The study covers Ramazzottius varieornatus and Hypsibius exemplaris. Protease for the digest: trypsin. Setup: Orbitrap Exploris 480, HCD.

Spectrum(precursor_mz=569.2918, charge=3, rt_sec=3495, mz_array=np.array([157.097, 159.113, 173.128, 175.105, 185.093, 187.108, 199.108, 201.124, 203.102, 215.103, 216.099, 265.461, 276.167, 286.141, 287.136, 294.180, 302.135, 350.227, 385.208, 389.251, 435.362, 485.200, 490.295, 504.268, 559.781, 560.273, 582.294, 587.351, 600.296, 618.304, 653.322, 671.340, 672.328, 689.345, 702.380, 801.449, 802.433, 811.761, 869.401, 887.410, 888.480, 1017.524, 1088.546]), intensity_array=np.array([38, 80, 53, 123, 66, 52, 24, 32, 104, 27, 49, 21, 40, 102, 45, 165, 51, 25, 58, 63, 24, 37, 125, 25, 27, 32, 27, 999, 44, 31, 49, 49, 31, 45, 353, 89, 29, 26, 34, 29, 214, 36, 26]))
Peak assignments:
276.167 y2
389.251 y3
490.295 y4
587.351 y5
294.180 y5 2+
702.380 y6
801.449 y7
888.480 y8
1017.524 y9
1088.546 y10
203.102 b2
504.268 b5
618.304 b6
689.345 b7
185.093 b2-H2O
286.141 b3-H2O
385.208 b4-H2O
600.296 b6-H2O
671.340 b7-H2O
672.328 b7-NH3
887.410 b9-H2O
175.105 a2
159.113 int. SV-CO
173.128 int. TV-CO
187.108 int. SV
199.108 int. PT
201.124 int. TV
215.103 int. VD
216.099 int. TN
287.136 int. TNA
302.135 int. SVD
Likeliest peptide: TTTVTNAESVDPTLTR
Posterior probability: 0.99
Modified residues: none
Elemental formula: C70H120N20O29
Calculated mass: 1704.8530 Da
Precursor mass error: +0.3 ppm
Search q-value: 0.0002
Protein's organism: Ramazzottius varieornatus